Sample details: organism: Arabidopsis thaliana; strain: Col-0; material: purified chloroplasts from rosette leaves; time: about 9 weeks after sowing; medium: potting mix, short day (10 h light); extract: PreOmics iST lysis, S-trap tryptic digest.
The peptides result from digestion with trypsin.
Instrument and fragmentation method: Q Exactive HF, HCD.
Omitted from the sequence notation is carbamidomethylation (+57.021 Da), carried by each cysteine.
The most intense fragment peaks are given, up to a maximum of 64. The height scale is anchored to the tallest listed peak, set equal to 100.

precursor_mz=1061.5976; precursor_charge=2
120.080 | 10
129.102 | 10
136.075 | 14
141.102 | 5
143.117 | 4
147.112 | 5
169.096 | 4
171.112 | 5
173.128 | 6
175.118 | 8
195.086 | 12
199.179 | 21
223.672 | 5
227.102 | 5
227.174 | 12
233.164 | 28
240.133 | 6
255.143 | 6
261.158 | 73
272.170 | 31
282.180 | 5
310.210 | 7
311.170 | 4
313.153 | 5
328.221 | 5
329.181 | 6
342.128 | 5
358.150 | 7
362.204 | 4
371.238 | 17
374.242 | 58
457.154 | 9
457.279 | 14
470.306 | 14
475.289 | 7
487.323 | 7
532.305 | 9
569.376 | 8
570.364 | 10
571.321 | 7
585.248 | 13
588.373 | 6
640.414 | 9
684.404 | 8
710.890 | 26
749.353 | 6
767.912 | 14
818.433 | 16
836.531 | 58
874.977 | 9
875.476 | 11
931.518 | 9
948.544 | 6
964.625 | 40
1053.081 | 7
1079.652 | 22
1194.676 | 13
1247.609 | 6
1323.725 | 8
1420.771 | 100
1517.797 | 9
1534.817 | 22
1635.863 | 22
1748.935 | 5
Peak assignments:
ion	m/z
y1	175.118
y2	272.170
y3	371.238
y4	470.306
y5	569.376
y6	640.414
y8	836.531
y9	964.625
y10	1079.652
y11	1194.676
y12	1323.725
y13	1420.771
y13^2	710.890
y14	1534.817
y14^2	767.912
y15	1635.863
y15^2	818.433
y16	1748.935
y16^2	874.977
y17^2	931.518
b2	261.158
b3	374.242
b4	487.323
b5	588.373
y2-NH3	255.143
y14-NH3	1517.797
b5-H2O	570.364
b6-H2O	684.404
a2	233.164
parent-NH3^2	1053.081
internal VA-CO	143.117
internal VA	171.112
internal LL-CO	199.179
internal PE	227.102
internal LL	227.174
internal LLT-H2O	310.210
internal LTN-H2O	311.170
internal LLT	328.221
internal LTN	329.181
internal PED	342.128
internal PEDD	457.154
internal FLLT	475.289
internal PEDDK	585.248
F immonium	120.080
y16^2+i	875.476
Top hit: LFLLTNPEDDKPVAVVVPR (confidence 0.99)
Molecular formula: C98H160N24O28
Calculated mass: 2121.1834 Da
Precursor error: -1.3 ppm
Intensity explained: 85%
Cleavages seen: 16 of 18
Precursor neutral mass: 2121.181 Da
Order taken from the database: L1-F2, P12-V13